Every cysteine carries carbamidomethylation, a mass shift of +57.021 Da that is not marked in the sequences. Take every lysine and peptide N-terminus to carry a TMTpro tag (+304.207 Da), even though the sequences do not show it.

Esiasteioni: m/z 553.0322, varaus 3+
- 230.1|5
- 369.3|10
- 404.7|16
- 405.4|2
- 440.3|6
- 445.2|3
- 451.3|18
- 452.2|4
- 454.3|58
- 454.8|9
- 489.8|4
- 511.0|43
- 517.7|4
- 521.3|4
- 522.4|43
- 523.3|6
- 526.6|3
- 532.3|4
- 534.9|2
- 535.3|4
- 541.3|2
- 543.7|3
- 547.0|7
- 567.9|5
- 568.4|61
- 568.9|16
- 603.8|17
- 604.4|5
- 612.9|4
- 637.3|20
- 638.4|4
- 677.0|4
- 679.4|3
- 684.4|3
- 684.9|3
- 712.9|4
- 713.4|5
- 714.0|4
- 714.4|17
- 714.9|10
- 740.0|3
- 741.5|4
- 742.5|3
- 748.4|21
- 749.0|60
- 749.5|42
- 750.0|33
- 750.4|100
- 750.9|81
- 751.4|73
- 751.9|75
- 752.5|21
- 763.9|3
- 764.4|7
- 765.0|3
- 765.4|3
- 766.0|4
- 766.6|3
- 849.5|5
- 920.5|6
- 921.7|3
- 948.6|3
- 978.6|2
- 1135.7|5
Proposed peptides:
1. KAVIDAK | very high, 99%
Formula: C57[13C]21H136N12[15N]6O19 | Calculated mass: 1656.0756 Da | Mass error: -0.5 ppm | Matched intensity: 42% | Measured neutral mass: 1656.075 Da | Residues the ladder does not order: none
Marked peaks:
ion	m/z
y4	750.4
b5 2+	568.4
b3 2+	454.3
b4 2+	511.0
y2	522.4
y3	637.3
y1	451.3
b6 2+	603.8
b2 2+	404.7
b1 2+	369.3
y6	920.5
y2 isotope	523.3
b5	1135.7
y5	849.5
y3 isotope	638.4
y1 isotope	452.2
y6 isotope	921.7

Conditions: Organism of origin: Streptomyces formicae. The peptides come from proteins digested with trypsin. Instrument: Orbitrap Eclipse (fragmentation by CID). The fragment scans are low resolution (about ±0.5 m/z).